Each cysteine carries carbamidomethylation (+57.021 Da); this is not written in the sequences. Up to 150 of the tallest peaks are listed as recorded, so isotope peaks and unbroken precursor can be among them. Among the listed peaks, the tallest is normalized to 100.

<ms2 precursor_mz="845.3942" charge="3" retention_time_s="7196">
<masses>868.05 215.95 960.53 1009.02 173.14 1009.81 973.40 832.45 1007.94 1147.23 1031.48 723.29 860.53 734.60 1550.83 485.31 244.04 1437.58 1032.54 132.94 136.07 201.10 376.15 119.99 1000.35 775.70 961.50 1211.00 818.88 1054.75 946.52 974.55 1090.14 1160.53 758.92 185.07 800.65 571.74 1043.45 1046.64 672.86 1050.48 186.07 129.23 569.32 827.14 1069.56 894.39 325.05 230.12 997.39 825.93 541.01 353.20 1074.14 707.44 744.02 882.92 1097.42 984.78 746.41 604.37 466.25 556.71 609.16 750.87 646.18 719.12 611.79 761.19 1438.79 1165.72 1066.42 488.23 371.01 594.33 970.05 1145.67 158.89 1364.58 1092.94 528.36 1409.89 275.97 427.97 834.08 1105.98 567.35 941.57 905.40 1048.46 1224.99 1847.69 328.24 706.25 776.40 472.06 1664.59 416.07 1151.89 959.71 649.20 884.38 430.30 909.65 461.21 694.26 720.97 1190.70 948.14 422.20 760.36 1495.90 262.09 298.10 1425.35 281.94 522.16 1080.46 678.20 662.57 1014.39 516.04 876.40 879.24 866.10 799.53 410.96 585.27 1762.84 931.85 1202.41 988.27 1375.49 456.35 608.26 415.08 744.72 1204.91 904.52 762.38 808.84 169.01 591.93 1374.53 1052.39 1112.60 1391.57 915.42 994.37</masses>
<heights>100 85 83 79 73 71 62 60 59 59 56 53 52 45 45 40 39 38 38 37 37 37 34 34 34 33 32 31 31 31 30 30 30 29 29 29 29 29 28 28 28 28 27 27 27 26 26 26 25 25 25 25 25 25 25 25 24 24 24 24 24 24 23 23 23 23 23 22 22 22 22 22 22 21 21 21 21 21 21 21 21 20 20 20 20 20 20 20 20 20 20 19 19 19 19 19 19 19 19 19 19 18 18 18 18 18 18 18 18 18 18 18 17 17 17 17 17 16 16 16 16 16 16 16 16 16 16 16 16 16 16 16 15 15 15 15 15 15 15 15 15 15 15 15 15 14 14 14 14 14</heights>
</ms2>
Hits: {"NECDPALALLSDYVLHNSN(+0.98)TMR": 0.80, "NECDPALALLSDYVLHN(+0.98)SNTMR": 0.05}
Protein: 26S proteasome non-ATPase regulatory subunit 2 (PSMD2, Q13200)
Location: 457-478
Protein's organism: Homo sapiens
Precursor neutral mass: 2533.161 Da
Peak assignments under the best match: immonium Y 136.07, a2 215.95, b2 244.04, a3 376.15, y4 522.16, y5 609.16, y6-NH3 706.25, y6 723.29, y13^2 775.70, y14^2 832.45, y7 860.53, y15^2 868.05, y8 973.40, y8+i 974.55, b10-NH3 1080.46, b10 1097.42, y21^2 1211.00, y12 1437.58, y13 1550.83

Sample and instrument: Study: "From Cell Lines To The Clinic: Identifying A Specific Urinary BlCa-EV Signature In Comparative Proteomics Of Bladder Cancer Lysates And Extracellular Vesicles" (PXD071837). The sample was obtained from Homo sapiens. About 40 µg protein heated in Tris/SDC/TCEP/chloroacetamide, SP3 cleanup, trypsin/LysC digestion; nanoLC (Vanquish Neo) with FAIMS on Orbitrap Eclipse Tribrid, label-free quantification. Digestion enzyme: trypsin. The spectra come from Orbitrap Eclipse, and fragmentation was by HCD. Fragment m/z values are accurate only to about 0.5.